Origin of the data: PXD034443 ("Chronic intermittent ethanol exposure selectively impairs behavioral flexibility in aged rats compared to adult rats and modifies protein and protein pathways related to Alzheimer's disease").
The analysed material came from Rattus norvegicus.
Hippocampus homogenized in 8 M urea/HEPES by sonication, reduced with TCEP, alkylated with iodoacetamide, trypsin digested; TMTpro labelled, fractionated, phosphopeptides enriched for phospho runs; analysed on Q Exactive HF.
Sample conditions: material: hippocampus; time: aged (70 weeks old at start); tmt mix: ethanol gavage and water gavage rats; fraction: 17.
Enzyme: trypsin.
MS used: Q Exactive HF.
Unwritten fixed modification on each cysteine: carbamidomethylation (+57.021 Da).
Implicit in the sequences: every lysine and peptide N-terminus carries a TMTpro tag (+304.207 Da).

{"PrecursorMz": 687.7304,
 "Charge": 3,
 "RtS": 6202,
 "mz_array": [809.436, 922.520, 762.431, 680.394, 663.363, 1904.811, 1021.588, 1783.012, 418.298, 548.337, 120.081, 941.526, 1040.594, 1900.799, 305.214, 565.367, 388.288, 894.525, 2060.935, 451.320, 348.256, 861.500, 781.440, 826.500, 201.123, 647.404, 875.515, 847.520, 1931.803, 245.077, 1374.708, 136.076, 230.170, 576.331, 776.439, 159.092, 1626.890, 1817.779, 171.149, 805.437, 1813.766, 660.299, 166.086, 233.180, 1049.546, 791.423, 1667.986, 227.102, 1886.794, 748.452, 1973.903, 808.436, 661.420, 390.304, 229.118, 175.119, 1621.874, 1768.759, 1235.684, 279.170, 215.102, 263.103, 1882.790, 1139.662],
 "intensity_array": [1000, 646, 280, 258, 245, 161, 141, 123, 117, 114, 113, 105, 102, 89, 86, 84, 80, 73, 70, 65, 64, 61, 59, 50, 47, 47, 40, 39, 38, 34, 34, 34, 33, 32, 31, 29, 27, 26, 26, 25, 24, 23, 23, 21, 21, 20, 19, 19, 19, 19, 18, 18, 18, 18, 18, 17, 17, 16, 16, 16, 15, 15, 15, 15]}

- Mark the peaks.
  y1 +F (166.086), y2 +L (279.170), y4 +KD (826.500), y5 +D (941.526), y6 +V (1040.594), y7 +V (1139.662), b1 +L (418.298), b2 +F (565.367), b3 +D (680.394), b4 +E (809.436), b5 +L (922.520), b6 +V (1021.588), b8 +VD (1235.684), b9 +K (1667.986), b10 +D (1783.012), b4-18 (791.423), a1 (390.304), a4 (781.440), a5 (894.525), int. DL-28 (201.123), int. VD (215.102), int. DL (229.118), int. DE (245.077), int. FD (263.103), int. DK (548.337), int. VDK (647.404), int. KDL (661.420), int. DKD (663.363), int. VDKD (762.431), Imm-F (120.081), intact tag (305.214)

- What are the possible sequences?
  LFDELVVDKDLF
Posterior probability: 0.99
Other contenders: none found